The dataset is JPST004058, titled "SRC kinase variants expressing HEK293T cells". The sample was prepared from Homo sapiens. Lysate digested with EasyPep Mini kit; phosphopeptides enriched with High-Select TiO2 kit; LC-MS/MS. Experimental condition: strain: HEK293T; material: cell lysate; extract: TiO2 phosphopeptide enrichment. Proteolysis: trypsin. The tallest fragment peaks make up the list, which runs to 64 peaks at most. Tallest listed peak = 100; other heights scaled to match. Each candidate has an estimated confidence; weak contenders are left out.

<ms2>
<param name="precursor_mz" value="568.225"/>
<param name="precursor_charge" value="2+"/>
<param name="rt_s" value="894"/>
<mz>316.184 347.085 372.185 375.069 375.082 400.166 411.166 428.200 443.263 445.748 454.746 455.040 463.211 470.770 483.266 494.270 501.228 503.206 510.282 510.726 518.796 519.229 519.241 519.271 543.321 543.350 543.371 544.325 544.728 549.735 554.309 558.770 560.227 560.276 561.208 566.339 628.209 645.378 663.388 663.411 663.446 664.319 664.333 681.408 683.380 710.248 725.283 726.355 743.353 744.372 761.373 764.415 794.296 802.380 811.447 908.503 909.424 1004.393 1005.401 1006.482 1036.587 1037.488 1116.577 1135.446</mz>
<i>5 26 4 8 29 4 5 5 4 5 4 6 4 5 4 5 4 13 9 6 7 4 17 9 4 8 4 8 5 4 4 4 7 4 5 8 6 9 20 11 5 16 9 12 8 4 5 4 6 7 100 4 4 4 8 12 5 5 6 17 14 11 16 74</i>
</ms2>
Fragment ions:
411.17: y3 +S(ph)PK
664.32: y5 +PR
761.37: y6 +P
1004.39: y7 +Y(ph)
375.08: b2 +MY(ph)
725.28: b5 +PPR
566.34: y5-H3PO4
663.39: y6-H3PO4
743.35: y6-H2O
372.19: y6-H2O²⁺
794.30: b6-H3PO4
347.09: a2
519.24: p-H3PO4²⁺
1135.45: p
Putative peptide: MY(ph)PPRS(ph)PK
ID confidence: near certain, 99%
Modified residues: phosphorylation on Y2 and phosphorylation on S6; Elemental formula: C44H72N12O17P2S; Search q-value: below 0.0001; Protein's organism: Homo sapiens; Measured neutral mass: 1134.435 Da; Stretches of unproven order: P4-R5, S6-K8